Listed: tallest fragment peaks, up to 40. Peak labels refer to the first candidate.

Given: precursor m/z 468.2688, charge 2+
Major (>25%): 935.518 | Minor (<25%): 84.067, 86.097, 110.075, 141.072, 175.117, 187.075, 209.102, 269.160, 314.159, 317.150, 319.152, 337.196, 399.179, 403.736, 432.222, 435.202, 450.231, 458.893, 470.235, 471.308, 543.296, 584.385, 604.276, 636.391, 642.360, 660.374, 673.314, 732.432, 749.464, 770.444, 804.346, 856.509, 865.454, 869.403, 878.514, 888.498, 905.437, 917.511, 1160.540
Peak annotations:
| m/z | ion |
|---|---|
| 86.097 | immonium L/I |
| 187.075 | b(2) |
| 543.296 | b(5) |
| 636.391 | y(5) |
| 642.360 | b(6) |
| 732.432 | y(6)-NH3 |
| 749.464 | y(6) |
| 770.444 | b(7) |
| 878.514 | y(7) |
Leading candidate: GELSRVKF (90%)
Chemical formula: C42H70N12O12
Theoretical neutral mass: 934.5236 Da
Precursor error: -0.6 ppm
Intensity explained: 16%
Cleavages seen: 6 of 7
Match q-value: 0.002
Taxon: Homo sapiens

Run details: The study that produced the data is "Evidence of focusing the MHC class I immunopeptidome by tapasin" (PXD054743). Sample source (organism): Homo sapiens. The study asks whether the peptide-editing chaperone tapasin focuses the MHC class I peptide repertoire toward high-affinity ligands. MHC class I peptides were eluted from 721.220 cells engineered to express tapasin and one of three closely related allomorphs: HLA-B*44:02 (tapasin dependent), HLA-B*44:05 (tapasin independent) or HLA-B*44:05 W147A (tapasin dependent). The peptides of each line were fractionated into pools and analysed by mass spectrometry. Experimental condition: strain: LCL 721.220; material: B-lymphoblast cell line; genotype: HLA-B*44:05 with tapasin; extract: MHC class I immunoaffinity purified peptides, acid eluted; fraction: 6. The samples were not digested with a protease. Measurements were performed with TripleTOF 5600 as the instrument.